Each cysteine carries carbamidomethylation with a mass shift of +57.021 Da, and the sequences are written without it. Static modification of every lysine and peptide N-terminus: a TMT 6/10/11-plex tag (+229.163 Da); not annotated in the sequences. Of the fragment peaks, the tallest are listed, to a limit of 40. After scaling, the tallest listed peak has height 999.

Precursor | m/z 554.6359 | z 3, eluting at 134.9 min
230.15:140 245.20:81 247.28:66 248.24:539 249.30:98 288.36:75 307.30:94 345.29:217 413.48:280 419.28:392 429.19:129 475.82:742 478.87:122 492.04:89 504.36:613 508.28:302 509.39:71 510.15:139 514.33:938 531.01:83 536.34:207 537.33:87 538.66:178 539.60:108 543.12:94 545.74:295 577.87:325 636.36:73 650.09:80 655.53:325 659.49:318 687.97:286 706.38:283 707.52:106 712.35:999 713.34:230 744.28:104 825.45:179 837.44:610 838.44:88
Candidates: {"AYELMLGFYGIR": "99%"}
Monoisotopic mass: 1660.8850 Da | Backbone bonds with an ion: 8 of 11 | Species: Homo sapiens
Annotation:
288.36 y2
345.29 y3
508.28 y4
655.53 y5
712.35 y6
825.45 y7
413.48 y7++
478.87 y8++
706.38 b4
837.44 b5
475.82 b6++
504.36 b7++
577.87 b8++
659.49 b9++
687.97 b10++
744.28 b11++
509.39 y4 M+1
707.52 b4 M+1
713.34 y6 M+1
838.44 b5 M+1

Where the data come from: This sample is of Homo sapiens origin. The peptides come from proteins digested with trypsin. Fragmentation: CID; instrument: Orbitrap Fusion. Low-resolution MS/MS; allow 0.5 m/z on fragment masses.